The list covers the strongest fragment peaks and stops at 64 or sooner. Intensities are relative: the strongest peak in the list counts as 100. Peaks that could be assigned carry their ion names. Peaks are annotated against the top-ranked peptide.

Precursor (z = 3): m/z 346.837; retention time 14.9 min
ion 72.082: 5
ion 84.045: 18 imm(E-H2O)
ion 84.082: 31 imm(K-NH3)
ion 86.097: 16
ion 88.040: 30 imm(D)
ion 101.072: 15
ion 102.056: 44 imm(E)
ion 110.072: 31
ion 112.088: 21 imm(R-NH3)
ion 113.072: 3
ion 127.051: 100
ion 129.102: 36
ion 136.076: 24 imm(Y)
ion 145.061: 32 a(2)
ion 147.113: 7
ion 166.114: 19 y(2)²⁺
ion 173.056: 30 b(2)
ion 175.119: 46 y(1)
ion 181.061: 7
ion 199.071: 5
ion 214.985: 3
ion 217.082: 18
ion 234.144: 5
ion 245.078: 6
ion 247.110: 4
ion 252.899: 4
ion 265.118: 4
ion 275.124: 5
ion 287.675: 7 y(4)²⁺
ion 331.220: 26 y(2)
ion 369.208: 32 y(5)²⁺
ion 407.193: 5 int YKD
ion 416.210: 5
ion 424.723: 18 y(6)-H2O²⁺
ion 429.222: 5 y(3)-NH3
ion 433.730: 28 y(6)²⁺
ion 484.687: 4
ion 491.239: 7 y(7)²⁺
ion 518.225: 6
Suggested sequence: GDEYKDRR (99%)
Modifications: none
Protein's organism: Mus musculus

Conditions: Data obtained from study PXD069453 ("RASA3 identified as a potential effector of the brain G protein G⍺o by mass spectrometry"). The analysed material came from Mus musculus. Sample details: material: whole brain lysate immunoprecipitate; treatment: anti-Gαo IP, GDP; dose: 100 µM nucleotide; extract: gel plug in-gel tryptic digest. Protease for the digest: trypsin. Data were collected on Q Exactive Plus.